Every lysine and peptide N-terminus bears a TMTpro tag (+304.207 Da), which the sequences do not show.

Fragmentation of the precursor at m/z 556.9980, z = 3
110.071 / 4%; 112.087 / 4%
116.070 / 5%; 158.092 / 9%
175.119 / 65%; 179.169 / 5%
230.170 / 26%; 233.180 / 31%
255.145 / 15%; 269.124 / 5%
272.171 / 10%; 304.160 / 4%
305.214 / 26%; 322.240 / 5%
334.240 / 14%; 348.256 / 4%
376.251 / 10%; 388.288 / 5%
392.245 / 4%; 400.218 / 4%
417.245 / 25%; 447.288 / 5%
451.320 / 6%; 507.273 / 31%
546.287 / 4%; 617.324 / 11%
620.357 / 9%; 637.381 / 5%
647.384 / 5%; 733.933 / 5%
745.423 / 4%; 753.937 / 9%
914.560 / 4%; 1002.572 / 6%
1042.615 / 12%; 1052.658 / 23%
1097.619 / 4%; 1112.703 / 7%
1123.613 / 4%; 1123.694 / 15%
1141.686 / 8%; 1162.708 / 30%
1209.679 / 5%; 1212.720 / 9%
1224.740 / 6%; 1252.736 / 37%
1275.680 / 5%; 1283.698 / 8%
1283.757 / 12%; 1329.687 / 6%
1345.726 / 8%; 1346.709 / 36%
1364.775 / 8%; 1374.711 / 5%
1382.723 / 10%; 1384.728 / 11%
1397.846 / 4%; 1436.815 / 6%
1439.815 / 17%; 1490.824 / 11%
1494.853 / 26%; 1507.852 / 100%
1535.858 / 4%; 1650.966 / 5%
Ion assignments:
  175.119 y1 +R
  304.160 y2 +E
  417.245 y3 +L
  546.287 y4 +E
  617.324 y5 +A
  1162.708 y7 +LK
  392.245 b1 +S
  507.273 b2 +D
  620.357 b3 +L
  1052.658 b4 +K
  1123.694 b5 +A
  1252.736 b6 +E
  1494.853 b8 +LE
  158.092 y1-NH3
  400.218 y3-NH3
  1224.740 a6
  112.087 imm. R-NH3
  305.214 whole tag
Match: SDLKAELER (99%)
Molecular formula: C60[13C]14H127N15[15N]4O23
Precursor error: +1.1 ppm
Backbone bonds with an ion: 8 of 8
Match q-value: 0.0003

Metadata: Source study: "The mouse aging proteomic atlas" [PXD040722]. Source organism: Mus musculus. Sample details: strain: C57BL/6J; genotype: wild type; mixed in run: ages 6, 15, 24 and 30 months. Proteins were cut into peptides with trypsin. The measurements were made on Orbitrap Fusion Lumos.